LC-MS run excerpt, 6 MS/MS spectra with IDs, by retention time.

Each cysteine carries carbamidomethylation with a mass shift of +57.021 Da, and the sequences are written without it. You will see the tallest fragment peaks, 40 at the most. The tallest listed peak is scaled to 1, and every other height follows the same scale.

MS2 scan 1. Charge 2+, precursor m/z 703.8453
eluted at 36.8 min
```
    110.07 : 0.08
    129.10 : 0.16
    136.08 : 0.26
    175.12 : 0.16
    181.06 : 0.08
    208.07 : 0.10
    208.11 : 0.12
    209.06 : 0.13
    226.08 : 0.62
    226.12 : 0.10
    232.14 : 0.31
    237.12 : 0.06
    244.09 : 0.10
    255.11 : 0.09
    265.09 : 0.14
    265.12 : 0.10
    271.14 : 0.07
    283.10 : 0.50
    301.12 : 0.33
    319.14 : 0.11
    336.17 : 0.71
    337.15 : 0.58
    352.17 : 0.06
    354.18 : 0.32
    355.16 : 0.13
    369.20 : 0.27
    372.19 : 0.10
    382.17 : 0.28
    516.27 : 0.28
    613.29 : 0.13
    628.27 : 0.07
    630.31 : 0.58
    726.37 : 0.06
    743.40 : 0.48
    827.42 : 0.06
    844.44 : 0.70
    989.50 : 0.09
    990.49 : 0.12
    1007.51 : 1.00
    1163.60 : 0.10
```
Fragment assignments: y1 175.12, y2 232.14, y3 369.20, y4 516.27, y5 630.31, y6 743.40, y7 844.44, y8 1007.51, y10 1163.60, b2 244.09, b3 301.12, y3-NH3 352.17, y6-NH3 726.37, y7-NH3 827.42, y8-H2O 989.50, y8-NH3 990.49, b2-H2O 226.08, b3-H2O 283.10, b4-H2O 382.17, int YT-CO 237.12, int YT 265.12, int NGV 271.14, Imm-H 110.07, Imm-Y 136.08
Top hit: ENGVYTLNFHGR (0.99)
Calculated monoisotopic mass: 1405.6739 Da | Share of listed intensity explained: 69% | Backbone bonds with an ion: 10 of 11 | Protein: Tubby-related protein 2 (TULP2, O00295)

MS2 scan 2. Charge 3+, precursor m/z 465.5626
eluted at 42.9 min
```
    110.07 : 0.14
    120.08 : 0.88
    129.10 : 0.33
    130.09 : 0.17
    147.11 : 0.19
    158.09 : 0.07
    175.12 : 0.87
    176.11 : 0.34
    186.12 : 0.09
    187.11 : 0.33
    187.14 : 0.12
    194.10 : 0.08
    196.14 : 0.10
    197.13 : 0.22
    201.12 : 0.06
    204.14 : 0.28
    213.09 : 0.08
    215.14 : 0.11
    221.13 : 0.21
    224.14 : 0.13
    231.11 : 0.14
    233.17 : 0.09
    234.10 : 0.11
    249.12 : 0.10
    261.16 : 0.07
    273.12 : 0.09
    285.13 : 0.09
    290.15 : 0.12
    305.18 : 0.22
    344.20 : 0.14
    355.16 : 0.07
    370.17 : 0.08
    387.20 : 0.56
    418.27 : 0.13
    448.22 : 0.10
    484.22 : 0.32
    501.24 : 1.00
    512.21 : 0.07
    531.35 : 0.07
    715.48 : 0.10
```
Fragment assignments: y1 175.12, y2 290.15, y3 387.20, y3²⁺ 194.10, y4 501.24, b2 249.12, y1-NH3 158.09, y2-NH3 273.12, y3-NH3 370.17, y4-NH3 484.22, b2-H2O 231.11, b3-H2O 344.20, a2 221.13, int TI-CO 187.14, int TI-H2O 197.13, int PD 213.09, int TI 215.14, int IF-CO 233.17, int IF 261.16, Imm-F 120.08
Top hit: FTIFDNGVNPDR (0.90)
Calculated monoisotopic mass: 1393.6626 Da | Share of listed intensity explained: 63% | Backbone bonds with an ion: 5 of 11 | Protein: Tubby-related protein 2 (TULP2, O00295)

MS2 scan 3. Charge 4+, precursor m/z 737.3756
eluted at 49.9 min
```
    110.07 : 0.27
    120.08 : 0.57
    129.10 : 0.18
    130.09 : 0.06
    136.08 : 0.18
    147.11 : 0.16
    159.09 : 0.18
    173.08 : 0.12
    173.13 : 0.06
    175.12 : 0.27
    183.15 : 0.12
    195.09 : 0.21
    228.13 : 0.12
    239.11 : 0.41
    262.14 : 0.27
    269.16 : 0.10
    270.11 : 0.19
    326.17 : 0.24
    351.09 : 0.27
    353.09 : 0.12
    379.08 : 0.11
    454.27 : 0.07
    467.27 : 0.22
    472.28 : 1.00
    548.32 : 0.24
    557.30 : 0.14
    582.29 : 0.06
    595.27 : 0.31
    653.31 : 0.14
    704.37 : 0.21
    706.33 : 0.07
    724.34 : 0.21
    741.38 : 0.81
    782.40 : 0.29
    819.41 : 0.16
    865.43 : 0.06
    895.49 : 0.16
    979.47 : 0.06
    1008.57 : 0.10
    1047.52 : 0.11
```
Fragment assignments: y1 147.11, y2 262.14, y4 472.28, y7 741.38, b2 239.11, b6 653.31, b7 724.34, y1-H2O 129.10, y1-NH3 130.09, y4-H2O 454.27, b7-H2O 706.33, int PGD 270.11, int DPL 326.17, int PGDPLD 595.27, Imm-H 110.07, Imm-F 120.08, Imm-W 159.09
Top hit: THTQGQAFSLSVFHHWQIVPGDPLDK selected as M+1 (0.90)
Calculated monoisotopic mass: 2944.4620 Da | Share of listed intensity explained: 60% | Backbone bonds with an ion: 7 of 25 | Protein: 116 kDa U5 small nuclear ribonucleoprotein component (EFTUD2, Q15029)

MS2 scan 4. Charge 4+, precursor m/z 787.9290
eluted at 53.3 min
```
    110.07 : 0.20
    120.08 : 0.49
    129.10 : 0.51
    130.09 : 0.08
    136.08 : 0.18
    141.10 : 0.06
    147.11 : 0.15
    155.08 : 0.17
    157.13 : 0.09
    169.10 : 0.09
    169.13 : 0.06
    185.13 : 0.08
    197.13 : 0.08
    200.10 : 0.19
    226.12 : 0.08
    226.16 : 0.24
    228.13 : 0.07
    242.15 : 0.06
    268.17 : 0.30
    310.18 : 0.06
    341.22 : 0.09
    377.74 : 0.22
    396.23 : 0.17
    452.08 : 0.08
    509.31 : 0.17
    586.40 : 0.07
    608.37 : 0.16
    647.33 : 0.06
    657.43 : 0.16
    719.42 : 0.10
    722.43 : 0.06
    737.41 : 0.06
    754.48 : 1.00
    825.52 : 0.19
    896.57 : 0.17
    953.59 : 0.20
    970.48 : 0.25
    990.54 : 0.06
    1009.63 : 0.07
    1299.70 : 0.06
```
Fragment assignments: y1 147.11, y5 586.40, y6 657.43, y7 754.48, y7²⁺ 377.74, y8 825.52, y9 896.57, y10 953.59, b2 226.16, b17²⁺ 970.48, b17³⁺ 647.33, y1-H2O 129.10, y1-NH3 130.09, int AP-CO 141.10, int PG 155.08, int LA-CO 157.13, int AP 169.10, int LA 185.13, int AAG 200.10, int VQ 228.13, int QL 242.15, int PAV 268.17, int VQL 341.22, int PAVQ 396.23, int PAVQL 509.31, Imm-H 110.07, Imm-F 120.08
Top hit: PKPGESEVDLLHFQSQFLAAGAAPAVQLVK selected as M+1 (0.90)
Calculated monoisotopic mass: 3146.6764 Da | Share of listed intensity explained: 83% | Backbone bonds with an ion: 9 of 29 | Protein: RNA polymerase II-associated protein 1 (RPAP1, Q9BWH6)

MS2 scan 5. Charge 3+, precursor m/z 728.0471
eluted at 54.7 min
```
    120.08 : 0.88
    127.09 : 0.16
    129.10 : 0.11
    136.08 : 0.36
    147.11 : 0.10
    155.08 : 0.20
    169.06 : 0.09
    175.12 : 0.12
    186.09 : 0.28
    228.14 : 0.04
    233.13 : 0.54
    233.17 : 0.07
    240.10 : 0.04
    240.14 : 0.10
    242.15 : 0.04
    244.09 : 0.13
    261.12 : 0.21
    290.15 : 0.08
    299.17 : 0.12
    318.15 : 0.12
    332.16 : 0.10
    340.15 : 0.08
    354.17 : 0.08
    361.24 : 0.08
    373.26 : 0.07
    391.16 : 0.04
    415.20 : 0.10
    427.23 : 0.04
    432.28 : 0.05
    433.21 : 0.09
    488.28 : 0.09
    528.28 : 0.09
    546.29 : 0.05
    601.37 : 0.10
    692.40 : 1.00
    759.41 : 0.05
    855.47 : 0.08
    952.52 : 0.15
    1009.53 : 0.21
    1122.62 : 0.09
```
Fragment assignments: y1 147.11, y3 361.24, y4 432.28, y6 692.40, y7 855.47, y8 952.52, y9 1009.53, y10 1122.62, b2 186.09, b3 299.17, b4 427.23, y1-H2O 129.10, b2-NH3 169.06, int GP-CO 127.09, int GP 155.08, int NL 228.14, int PY-CO 233.13, int LQ 242.15, int DQ 244.09, int PY 261.12, int GPY 318.15, int PYA 332.16, int DQF 391.16, int GPYP 415.20, int PYAT 433.21, int PYATL 546.29, Imm-F 120.08, Imm-Y 136.08
Top hit: ANLQELDQFLGPYPYATLK selected as M+1 (0.90)
Calculated monoisotopic mass: 2180.1154 Da | Share of listed intensity explained: 85% | Backbone bonds with an ion: 11 of 18 | Protein: Protein AAR2 homolog (AAR2, Q9Y312)

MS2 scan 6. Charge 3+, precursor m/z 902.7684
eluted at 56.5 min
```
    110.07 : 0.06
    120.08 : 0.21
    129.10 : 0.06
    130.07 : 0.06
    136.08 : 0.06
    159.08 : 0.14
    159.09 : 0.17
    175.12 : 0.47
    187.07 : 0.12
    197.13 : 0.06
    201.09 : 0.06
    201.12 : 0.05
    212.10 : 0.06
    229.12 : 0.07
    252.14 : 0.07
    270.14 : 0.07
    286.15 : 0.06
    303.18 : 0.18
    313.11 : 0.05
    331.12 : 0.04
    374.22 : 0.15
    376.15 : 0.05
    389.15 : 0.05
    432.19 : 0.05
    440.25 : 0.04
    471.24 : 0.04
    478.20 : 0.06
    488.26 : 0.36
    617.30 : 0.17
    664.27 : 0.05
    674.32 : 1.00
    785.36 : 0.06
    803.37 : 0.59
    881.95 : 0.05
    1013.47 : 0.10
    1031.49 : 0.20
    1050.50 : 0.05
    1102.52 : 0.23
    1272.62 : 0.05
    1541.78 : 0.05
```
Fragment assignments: y1 175.12, y2 303.18, y3 374.22, y4 488.26, y5 617.30, y6 674.32, y7 803.37, y9 1031.49, y10 1102.52, y12 1272.62, y15 1541.78, b2 187.07, b4 331.12, b5 478.20, b6 664.27, b10 1050.50, y2-NH3 286.15, y4-NH3 471.24, y7-H2O 785.36, y9-H2O 1013.47, b4-H2O 313.11, a2 159.08, int AE 201.09, int SL 201.12, int NP 212.10, int EV 229.12, int PAT-H2O 252.14, int PAT 270.14, int PATGL 440.25, Imm-F 120.08, Imm-W 159.09
Top hit: DASGFWSSLVNPATGLAEVEGENAQR selected as M+1 (0.90)
Calculated monoisotopic mass: 2704.2729 Da | Share of listed intensity explained: 91% | Backbone bonds with an ion: 16 of 25 | Protein: Ras GTPase-activating-like protein IQGAP3 (IQGAP3, Q86VI3)

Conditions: Taxon: Homo sapiens. Protease used: trypsin. Ions fragmented via HCD.